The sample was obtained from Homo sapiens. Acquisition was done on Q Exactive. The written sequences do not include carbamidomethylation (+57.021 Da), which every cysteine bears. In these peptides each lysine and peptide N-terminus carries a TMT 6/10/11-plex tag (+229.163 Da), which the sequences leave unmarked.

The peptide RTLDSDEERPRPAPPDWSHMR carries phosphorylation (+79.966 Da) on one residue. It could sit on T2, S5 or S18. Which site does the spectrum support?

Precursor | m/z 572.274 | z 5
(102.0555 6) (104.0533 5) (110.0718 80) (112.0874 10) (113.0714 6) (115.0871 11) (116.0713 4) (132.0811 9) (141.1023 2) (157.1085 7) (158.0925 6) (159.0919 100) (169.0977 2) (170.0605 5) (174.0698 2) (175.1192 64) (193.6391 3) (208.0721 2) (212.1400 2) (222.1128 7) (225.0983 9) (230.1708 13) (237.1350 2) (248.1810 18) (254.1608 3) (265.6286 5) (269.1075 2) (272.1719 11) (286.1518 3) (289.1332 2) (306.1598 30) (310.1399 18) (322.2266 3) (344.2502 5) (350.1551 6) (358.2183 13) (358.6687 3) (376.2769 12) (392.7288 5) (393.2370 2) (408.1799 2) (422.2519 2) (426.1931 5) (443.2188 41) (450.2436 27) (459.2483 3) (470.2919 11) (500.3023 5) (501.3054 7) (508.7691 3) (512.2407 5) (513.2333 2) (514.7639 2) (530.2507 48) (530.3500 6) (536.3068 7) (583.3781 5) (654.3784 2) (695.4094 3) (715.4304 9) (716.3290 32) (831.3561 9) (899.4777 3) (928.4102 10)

Result: site S5, RTLDS[Phospho]DEERPRPAPPDWSHMR. Compatible with b4++ at 358.2183 and b4 at 715.4304: S5. Not compatible: T2. A modification at S5 accounts for y7+++ at 310.1399, y4 at 530.2507 and y5 at 716.3290, whereas one at S18 does not.

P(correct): 0.99
Peak labels: 102.0555 = E immonium | 104.0533 = M immonium | 110.0718 = H immonium | 112.0874 = R-NH3 immonium | 141.1023 = PA-CO internal | 157.1085 = y1-H2O | 158.0925 = y1-NH3 | 159.0919 = W immonium | 169.0977 = PA internal | 175.1192 = y1 | 193.6391 = b1++ | 222.1128 = y3++ | 225.0983 = SH internal | 230.1708 = cleaved tag | 254.1608 = RP internal | 265.6286 = y4++ | 269.1075 = HM internal | 286.1518 = ER internal | 289.1332 = y2-NH3 | 306.1598 = y2 | 310.1399 = y7+++ | 350.1551 = y5-NH3++ | 358.2183 = b4++ | 358.6687 = y5++ | 392.7288 = b5-H3PO4++ | 393.2370 = b5-H3PO4++ iso1 | 422.2519 = PRPA internal | 426.1931 = y3-NH3 | 443.2188 = y3 | 450.2436 = b6-H3PO4++ | 470.2919 = b2-NH3 | 512.2407 = y4-H2O | 513.2333 = y8++ | 514.7639 = b7-H3PO4++ | 530.2507 = y4 | 583.3781 = b3-NH3 | 715.4304 = b4 | 716.3290 = y5 | 831.3561 = y6 | 899.4777 = b6-H3PO4 | 928.4102 = y7